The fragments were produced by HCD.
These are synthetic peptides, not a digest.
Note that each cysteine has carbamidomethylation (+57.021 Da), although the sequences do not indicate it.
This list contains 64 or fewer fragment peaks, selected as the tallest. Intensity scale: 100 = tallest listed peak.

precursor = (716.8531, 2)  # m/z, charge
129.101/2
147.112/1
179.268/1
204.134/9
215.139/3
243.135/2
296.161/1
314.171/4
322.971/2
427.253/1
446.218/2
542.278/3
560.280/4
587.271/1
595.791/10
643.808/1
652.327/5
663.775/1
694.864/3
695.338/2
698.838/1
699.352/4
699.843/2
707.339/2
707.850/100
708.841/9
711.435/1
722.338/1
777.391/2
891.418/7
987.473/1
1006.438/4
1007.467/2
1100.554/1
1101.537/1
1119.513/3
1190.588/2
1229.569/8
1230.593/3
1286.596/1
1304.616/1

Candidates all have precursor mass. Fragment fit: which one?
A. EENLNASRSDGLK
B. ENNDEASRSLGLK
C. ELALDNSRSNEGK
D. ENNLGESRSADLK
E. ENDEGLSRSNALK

C

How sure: 99%
Peak identities:
y(1) 147.112
y(2) 204.134
y(7) 777.391
y(8) 891.418
y(8)^2 446.218
y(9) 1006.438
y(10)^2 560.280
y(11) 1190.588
y(11)^2 595.791
y(12)^2 652.327
b(2) 243.135
b(3) 314.171
b(4) 427.253
b(5) 542.278
b(10) 1100.554
b(11) 1229.569
b(12) 1286.596
b(12)^2 643.808
y(1)-H2O 129.101
y(10)-H2O 1101.537
y(11)-NH3^2 587.271
b(3)-H2O 296.161
a(2) 215.139
precursor-H2O^2 707.850